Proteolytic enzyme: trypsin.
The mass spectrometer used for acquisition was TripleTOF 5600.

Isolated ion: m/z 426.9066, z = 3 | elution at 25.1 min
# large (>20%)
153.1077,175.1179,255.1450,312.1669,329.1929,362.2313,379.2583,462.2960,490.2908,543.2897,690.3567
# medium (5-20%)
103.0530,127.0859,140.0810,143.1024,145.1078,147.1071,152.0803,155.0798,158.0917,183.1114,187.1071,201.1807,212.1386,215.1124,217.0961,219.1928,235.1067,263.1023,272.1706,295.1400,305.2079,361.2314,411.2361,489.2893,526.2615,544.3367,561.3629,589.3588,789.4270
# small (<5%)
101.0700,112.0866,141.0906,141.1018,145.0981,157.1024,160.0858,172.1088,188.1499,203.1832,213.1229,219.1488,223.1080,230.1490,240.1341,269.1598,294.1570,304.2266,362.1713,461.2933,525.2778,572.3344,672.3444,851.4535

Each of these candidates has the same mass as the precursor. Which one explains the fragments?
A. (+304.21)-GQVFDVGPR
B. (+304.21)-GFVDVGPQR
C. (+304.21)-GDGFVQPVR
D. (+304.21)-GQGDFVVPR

Answer: A

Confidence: 99%
What each peak is: Imm-Q (101.0700), Imm-R-NH3 (112.0866), internal GP-CO (127.0859), internal GP (155.0798), y1-NH3 (158.0917), y1 (175.1179), internal FD-CO (235.1067), y2-NH3 (255.1450), internal FD (263.1023), y2 (272.1706), y3-NH3 (312.1669), y3 (329.1929), internal VFD (362.1713), b1 (362.2313), y4-NH3 (411.2361), a2 (462.2960), b2 (490.2908), y5-H2O (525.2778), y5-NH3 (526.2615), y5 (543.2897), a3 (561.3629), b3-NH3 (572.3344), b3 (589.3588), y6-H2O (672.3444), y6 (690.3567), y7 (789.4270), b5 (851.4535)